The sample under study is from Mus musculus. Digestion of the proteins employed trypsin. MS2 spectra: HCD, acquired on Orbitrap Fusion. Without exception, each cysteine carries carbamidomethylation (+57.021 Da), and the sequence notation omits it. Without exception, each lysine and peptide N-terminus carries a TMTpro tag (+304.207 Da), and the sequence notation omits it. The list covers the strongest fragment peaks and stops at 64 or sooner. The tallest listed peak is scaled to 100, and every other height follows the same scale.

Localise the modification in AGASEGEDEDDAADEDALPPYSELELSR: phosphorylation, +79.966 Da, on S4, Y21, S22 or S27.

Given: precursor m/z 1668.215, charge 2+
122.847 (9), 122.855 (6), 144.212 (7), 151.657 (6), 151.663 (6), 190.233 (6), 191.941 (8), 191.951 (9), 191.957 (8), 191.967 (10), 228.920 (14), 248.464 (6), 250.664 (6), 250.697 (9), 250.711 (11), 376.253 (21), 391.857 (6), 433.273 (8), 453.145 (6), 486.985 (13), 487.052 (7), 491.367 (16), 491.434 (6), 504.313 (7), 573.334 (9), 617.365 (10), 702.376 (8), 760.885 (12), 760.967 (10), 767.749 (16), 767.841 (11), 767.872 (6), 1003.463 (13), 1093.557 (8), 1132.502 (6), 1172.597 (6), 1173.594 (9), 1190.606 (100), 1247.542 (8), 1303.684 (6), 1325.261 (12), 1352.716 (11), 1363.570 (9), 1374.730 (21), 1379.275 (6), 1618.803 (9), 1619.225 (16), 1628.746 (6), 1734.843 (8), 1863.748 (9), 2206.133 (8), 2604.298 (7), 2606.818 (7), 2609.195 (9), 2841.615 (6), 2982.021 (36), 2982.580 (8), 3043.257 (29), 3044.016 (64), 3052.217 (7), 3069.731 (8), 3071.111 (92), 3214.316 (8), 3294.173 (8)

y10 at 1190.606, y12 at 1374.730 and y14 at 1618.803: consistent with S4, not with Y21. What is seen for y10 at 1190.606, y12 at 1374.730 and y14 at 1618.803 fits S4 and does not fit S22. A fit to y5 at 617.365, y10 at 1190.606 and y12 at 1374.730 is obtained with S4 and not with S27. Result: site S4, AGAS[+79.9663]EGEDEDDAADEDALPPYSELELSR.

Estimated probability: 99%
Peak identities: 617.37 y5, 1093.56 y9, 1190.61 y10, 1303.68 y11, 1374.73 y12, 1618.80 y14, 376.25 b1, 433.27 b2, 504.31 b3, 1172.60 y10-H2O, 1173.59 y10-NH3, 573.33 b4-H3PO4, 702.38 b5-H3PO4, 1003.46 b8-H3PO4, 1132.50 b9-H3PO4, 1247.54 b10-H3PO4, 1863.75 b16-H3PO4, 1619.23 prec-H3PO4++